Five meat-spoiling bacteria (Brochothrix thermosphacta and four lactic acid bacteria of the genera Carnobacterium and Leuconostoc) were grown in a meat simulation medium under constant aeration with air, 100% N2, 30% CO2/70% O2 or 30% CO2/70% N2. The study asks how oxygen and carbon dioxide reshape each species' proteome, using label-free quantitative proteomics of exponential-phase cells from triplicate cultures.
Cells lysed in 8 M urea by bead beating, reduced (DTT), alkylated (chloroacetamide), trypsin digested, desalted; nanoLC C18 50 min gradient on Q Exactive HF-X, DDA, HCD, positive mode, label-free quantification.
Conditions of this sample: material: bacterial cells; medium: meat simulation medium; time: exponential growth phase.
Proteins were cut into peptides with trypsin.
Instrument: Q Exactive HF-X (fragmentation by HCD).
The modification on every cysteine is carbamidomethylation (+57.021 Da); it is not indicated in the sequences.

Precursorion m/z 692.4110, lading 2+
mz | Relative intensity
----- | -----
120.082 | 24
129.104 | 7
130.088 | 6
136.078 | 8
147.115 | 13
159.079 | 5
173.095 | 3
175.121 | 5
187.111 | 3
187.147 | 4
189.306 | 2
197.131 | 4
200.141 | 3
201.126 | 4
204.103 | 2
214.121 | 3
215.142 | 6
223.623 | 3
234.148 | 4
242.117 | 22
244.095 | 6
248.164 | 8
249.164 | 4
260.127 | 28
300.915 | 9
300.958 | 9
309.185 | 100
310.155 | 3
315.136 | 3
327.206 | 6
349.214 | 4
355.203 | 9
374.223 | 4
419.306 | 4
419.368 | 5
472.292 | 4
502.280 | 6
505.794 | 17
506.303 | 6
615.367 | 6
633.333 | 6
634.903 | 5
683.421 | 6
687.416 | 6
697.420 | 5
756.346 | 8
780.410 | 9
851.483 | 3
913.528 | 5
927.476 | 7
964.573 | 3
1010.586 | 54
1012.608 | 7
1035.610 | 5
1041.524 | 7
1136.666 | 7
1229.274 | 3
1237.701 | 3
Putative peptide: DVNIRVPGLATTK [0.90]
Modified residues: none; Molecular formula: C60H106N18O19; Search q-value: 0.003; Protein's organism: Carnobacterium maltaromaticum; Stretches of unproven order: V2-V6, P7-G8
Fragment matches: 129.104 (y1-H2O), 130.088 (y1-NH3), 147.115 (y1), 187.111 (a2), 248.164 (y2), 349.214 (y3), 634.903 (y12^2), 687.416 (y7), 851.483 (b8), 964.573 (b9), 1035.610 (b10), 1136.666 (b11), 1237.701 (b12)